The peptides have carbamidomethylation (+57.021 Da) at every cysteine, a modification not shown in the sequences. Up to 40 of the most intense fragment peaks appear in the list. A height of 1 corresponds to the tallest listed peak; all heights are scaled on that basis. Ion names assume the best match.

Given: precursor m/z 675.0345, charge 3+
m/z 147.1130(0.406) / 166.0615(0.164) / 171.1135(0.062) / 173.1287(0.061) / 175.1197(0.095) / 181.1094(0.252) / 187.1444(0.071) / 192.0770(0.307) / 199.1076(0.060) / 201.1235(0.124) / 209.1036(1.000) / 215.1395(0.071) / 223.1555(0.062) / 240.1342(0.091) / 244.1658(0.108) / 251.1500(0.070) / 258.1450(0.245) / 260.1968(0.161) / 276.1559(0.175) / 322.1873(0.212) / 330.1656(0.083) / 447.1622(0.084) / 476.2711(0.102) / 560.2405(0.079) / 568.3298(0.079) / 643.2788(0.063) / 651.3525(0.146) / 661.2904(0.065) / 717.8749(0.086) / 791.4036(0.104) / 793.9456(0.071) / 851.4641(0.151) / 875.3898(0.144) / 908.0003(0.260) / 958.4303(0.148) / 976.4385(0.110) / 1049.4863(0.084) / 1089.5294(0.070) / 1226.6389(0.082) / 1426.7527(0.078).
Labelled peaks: 147.1130 is y1, 276.1559 is y2, 476.2711 is y4, 793.9456 is y13++, 851.4641 is y14++, 908.0003 is y15++, 209.1036 is b2, 322.1873 is b3, 651.3525 is b6, 717.8749 is b12++, 258.1450 is y2-H2O, 181.1094 is a2, 173.1287 is internal IS-CO, 187.1444 is internal TI-CO, 201.1235 is internal IS, 215.1395 is internal TI, 223.1555 is internal HL-CO, 251.1500 is internal HL, 330.1656 is internal LDT
Peptide: AHLDTIEQLREQISIEK
How sure: 99%
Elemental formula: C87H147N25O30
Theoretical neutral mass: 2022.0746 Da
Matched intensity: 62%
Bond coverage: 8 of 16
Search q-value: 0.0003
Protein match: Ribosome-binding protein 1 (tcc-1, Q9GRZ9)
Neutral mass: 2022.082 Da
Residues whose order the peaks leave open: A1-H2, T5-I6, E7-Q12, S14-I15

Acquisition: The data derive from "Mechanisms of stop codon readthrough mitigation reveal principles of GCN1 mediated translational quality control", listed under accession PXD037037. Species in the dataset: Caenorhabditis elegans and Homo sapiens. Proteins were cut into peptides with trypsin. These are HCD spectra acquired on Q Exactive HF.